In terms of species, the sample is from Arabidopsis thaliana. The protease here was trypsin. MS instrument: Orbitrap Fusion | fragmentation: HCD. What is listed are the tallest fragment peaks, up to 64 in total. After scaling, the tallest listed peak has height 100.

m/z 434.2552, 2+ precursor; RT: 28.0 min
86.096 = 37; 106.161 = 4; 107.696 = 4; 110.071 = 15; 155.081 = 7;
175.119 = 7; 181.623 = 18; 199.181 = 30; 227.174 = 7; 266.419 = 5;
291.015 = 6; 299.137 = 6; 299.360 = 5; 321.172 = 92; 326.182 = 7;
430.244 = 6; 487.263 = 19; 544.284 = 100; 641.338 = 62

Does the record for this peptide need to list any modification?
Nope.

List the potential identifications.
LLPGGSPAR, probability 99%

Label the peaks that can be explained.
175.119 -> y(1)+, 430.244 -> y(4)+, 487.263 -> y(5)+, 544.284 -> y(6)+, 641.338 -> y(7)+, 321.172 -> y(7)++, 227.174 -> b(2)+, 326.182 -> y(3)-NH3+, 199.181 -> a(2)+, 155.081 -> int PG, 299.137 -> int PGGS, 86.096 -> imm L/I

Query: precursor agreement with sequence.
Against the calculated m/z of 434.2560, the error is -1.8 ppm.

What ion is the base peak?
The m/z 544.284 peak is y(6)+, meaning the last 6 residues (GGSPAR), charge 1+.

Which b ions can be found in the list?
b2.

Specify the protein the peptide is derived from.
AAA+ ATPase domain-containing protein (At4g02480, A0A178UYB6), residues 537 to 545 (other genes whose proteins hold it: 3).